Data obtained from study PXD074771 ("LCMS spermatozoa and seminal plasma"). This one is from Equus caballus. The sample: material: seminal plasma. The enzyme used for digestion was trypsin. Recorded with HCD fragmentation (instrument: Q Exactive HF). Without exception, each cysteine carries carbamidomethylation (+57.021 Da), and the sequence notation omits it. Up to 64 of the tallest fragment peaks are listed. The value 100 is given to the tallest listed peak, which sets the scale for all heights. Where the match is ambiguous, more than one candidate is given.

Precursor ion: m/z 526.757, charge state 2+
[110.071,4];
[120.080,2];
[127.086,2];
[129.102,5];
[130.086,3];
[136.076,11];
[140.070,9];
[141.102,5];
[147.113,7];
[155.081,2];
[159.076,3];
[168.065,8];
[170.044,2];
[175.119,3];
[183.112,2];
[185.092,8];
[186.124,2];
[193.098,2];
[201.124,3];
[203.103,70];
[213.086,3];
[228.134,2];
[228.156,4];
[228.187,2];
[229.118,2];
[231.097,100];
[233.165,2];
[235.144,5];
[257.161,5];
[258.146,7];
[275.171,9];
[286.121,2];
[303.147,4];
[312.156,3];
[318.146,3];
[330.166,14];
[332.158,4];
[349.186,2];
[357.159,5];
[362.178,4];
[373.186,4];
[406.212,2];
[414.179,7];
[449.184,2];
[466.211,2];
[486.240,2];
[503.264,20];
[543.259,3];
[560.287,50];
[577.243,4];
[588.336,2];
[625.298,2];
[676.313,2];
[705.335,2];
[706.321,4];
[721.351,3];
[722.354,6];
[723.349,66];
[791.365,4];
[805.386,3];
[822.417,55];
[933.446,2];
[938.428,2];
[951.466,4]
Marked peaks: 127.086 -> internal GP-CO | 129.102 -> y1-H2O | 130.086 -> y1-NH3 | 136.076 -> imm(Y) | 147.113 -> y1 | 155.081 -> internal GP | 201.124 -> internal EV-CO | 203.103 -> a2 | 213.086 -> b2-H2O | 229.118 -> internal EV | 231.097 -> b2 | 257.161 -> y2-H2O | 258.146 -> y2-NH3 | 275.171 -> y2 | 286.121 -> internal GPM | 312.156 -> b3-H2O | 318.146 -> internal YGP | 330.166 -> b3 | 357.159 -> internal PMQ | 362.178 -> y6²⁺ | 406.212 -> y3 | 414.179 -> internal GPMQ | 449.184 -> internal YGPM | 486.240 -> y4-NH3 | 503.264 -> y4 | 543.259 -> y5-NH3 | 560.287 -> y5 | 706.321 -> y6-NH3 | 723.349 -> y6 | 805.386 -> y7-NH3 | 822.417 -> y7 | 933.446 -> y8-H2O | 951.466 -> y8
Peptide candidates: {"TEVYGPMQK": "confident"}
Mods: none | Formula: C46H73N11O15S | Monoisotopic mass: 1051.5008 Da | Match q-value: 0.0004 | Order taken from the database: none